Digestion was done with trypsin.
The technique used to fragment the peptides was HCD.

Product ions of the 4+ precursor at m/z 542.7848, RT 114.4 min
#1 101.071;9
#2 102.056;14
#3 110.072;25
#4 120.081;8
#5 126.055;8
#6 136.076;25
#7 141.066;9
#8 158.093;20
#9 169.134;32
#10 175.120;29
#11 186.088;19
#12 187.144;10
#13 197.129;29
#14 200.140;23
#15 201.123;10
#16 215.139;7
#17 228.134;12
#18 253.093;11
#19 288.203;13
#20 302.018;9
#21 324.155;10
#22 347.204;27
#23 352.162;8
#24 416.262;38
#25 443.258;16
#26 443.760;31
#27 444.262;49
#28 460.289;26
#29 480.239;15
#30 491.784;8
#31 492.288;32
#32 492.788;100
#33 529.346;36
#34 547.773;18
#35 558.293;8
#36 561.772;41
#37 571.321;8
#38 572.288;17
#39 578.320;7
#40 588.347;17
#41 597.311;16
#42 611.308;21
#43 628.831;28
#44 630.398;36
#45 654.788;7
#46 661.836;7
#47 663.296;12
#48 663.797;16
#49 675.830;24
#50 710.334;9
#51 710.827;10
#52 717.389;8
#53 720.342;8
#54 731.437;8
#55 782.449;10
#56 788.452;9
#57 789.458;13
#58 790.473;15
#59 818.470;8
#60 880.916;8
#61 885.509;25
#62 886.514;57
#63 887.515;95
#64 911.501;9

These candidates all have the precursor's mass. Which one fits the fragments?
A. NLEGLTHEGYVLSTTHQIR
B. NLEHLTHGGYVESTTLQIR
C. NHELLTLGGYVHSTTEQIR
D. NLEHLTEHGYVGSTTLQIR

Result: B, NLEHLTHGGYVESTTLQIR.

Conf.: confident
Matched peaks:
| m/z | ion |
|---|---|
| 175.120 | y1 |
| 288.203 | y2 |
| 416.262 | y3 |
| 529.346 | y4 |
| 630.398 | y5 |
| 731.437 | y6 |
| 818.470 | y7 |
| 228.134 | b2 |
| 480.239 | b9(2+) |
| 561.772 | b10(2+) |
| 611.308 | b11(2+) |
| 675.830 | b12(2+) |
| 158.093 | y1-NH3 |
| 710.334 | b13-H2O(2+) |
| 710.827 | b13-NH3(2+) |
| 200.140 | a2 |
| 101.071 | Imm-Q |
| 102.056 | Imm-E |
| 110.072 | Imm-H |
| 136.076 | Imm-Y |